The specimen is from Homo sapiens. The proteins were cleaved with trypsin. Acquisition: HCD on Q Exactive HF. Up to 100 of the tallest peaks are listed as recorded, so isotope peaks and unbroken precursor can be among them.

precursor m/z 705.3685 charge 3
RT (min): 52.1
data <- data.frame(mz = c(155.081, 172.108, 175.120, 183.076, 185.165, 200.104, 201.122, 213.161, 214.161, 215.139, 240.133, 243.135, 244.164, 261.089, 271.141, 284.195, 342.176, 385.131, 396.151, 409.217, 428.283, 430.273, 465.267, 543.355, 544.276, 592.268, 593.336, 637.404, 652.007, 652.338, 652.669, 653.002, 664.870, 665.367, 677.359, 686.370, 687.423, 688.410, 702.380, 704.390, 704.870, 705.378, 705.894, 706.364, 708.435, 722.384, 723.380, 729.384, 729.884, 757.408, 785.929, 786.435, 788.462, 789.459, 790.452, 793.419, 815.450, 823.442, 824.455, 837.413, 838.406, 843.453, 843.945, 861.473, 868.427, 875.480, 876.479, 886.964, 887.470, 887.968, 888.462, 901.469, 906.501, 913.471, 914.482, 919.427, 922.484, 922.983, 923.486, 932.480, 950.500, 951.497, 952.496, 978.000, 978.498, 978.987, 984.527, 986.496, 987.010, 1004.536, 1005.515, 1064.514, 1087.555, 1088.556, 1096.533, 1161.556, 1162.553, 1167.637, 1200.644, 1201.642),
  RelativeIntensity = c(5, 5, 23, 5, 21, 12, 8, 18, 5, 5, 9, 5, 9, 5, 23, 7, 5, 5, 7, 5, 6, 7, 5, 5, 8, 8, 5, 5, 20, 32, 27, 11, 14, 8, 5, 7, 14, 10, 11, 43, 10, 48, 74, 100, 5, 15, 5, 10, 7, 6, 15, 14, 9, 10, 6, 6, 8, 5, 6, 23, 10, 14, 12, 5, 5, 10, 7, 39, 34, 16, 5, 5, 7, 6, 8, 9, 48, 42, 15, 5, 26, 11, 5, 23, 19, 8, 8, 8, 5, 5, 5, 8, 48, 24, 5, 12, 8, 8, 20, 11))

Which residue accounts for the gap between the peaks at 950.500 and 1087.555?
gap=137.055; residue=histidine (H); residue mass=137.059

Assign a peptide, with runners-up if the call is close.
* AAQASDLEKIHLDEK(prop)SFR (confidence 0.90)

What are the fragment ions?
1087.555 is y8, 922.484 is y15(2+), 922.983 is y15(2+) isotope, 886.964 is y14(2+), 887.470 is y14(2+) isotope, 950.500 is y7, 1088.556 is y8 isotope, 175.120 is y1, 271.141 is b3, 837.413 is y6, 978.000 is y16-NH3(2+), 1200.644 is y9, 978.498 is y16-NH3(2+) isotope, 887.968 is y14(2+) 2nd isotope, 923.486 is y15(2+) 2nd isotope, 722.384 is y5, 785.929 is y12(2+), 786.435 is y12(2+) isotope, 843.453 is y13(2+), 664.870 is y10(2+), 200.104 is int AQ, 951.497 is y7 isotope, 1201.642 is y9 isotope, 729.384 is y11(2+), 986.496 is y16(2+), 544.276 is y8(2+), 665.367 is y10(2+) isotope, 729.884 is y11(2+) isotope, 913.471 is y15-H2O(2+), 952.496 is y7 2nd isotope, 243.135 is int LE, 172.108 is int AQ-CO, 215.139 is int LE-CO, 342.176 is b4, 409.217 is y3, 932.480 is y7-H2O, 593.336 is y4, 888.462 is y14(2+) 3rd isotope

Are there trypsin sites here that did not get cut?
1 missed: after K9.

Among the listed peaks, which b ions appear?
b3 and b4.

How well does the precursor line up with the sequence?
Calculated m/z: 705.3674; error: +1.6 ppm.